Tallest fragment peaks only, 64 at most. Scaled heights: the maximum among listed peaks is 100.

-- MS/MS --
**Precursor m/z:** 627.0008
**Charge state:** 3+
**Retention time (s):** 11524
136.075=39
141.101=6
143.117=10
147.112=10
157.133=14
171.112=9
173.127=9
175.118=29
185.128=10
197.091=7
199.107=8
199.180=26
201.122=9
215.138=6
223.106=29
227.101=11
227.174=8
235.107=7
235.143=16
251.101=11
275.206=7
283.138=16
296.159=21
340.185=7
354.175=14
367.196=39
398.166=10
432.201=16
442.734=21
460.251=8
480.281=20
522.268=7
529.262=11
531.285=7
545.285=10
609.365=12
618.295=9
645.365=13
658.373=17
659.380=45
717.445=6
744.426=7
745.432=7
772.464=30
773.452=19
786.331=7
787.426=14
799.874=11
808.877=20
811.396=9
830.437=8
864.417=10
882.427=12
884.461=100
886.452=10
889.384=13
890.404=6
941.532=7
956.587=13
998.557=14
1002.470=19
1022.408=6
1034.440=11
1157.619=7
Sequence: EQTGLPANALPELLPC[Carbamidomethyl]R
Probability: 0.90
Mods: carbamidomethylation on C16
Elemental formula: C81H135N23O26S
Calculated mass: 1877.9669 Da
Precursor error: +7.3 ppm
Share of listed intensity explained: 30%
Bonds covered: 8 of 16
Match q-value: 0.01
Neutral mass: 1877.981 Da
Order not fixed by the main ion series: E1-L5, P6-N8, P11-E12, P15-C16
Labelled peaks: 175.118 y(1); 432.201 y(3); 545.285 y(4); 658.373 y(5); 884.461 y(7); 442.734 y(7)^2; 529.262 b(5); 811.396 b(8); 882.427 b(9); 398.166 b(4)-H2O; 864.417 b(9)-H2O; 283.138 internal-PAN; 340.185 internal-LPE; 354.175 internal-PANA

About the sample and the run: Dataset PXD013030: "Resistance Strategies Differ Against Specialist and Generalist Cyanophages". Conditions of this sample: organism: Synechococcus; treatment: cyanophage infection. The protease used was trypsin. Acquired on Q Exactive with HCD.